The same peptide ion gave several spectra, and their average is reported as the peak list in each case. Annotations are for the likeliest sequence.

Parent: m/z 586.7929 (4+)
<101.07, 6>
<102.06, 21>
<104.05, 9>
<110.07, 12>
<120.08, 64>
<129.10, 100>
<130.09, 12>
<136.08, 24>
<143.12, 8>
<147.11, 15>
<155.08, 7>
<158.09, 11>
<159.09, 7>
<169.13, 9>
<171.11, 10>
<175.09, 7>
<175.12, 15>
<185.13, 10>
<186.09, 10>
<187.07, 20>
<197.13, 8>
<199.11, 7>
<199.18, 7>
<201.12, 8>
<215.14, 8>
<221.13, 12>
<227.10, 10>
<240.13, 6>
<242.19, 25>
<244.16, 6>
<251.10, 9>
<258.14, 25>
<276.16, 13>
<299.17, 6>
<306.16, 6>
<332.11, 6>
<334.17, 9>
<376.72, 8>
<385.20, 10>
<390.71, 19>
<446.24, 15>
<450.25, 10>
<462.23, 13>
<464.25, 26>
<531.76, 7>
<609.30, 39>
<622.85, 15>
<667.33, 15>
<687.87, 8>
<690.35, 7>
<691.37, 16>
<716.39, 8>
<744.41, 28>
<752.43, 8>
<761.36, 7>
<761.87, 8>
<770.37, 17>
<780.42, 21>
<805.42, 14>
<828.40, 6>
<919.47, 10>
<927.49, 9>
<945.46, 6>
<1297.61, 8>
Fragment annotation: 102.06 [imm E], 120.08 [imm F], 129.10 [y1-H2O], 130.09 [y1-NH3], 136.08 [imm Y], 147.11 [y1], 159.09 [imm W], 258.14 [y2-H2O], 276.16 [y2], 332.11 [int. SED], 446.24 [b4-H2O], 462.23 [y3], 464.25 [b4], 609.30 [y4], 690.35 [b6], 761.36 [b13-H2O++], 761.87 [b13-H2O++ M+1], 770.37 [b13++], 805.42 [y6], 919.47 [y7], 1297.61 [b11]
Best candidate: KTFSPESEDYLKNPVFWEK (prob. 0.99)
Modified residues: none; Elemental formula: C110H158N24O33; Theoretical neutral mass: 2343.1423 Da; Intensity explained: 50%; Source protein: Class B acid phosphatase (aphA, P0AE22)

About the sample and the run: organism=Escherichia coli. MS/MS fragmentation: HCD.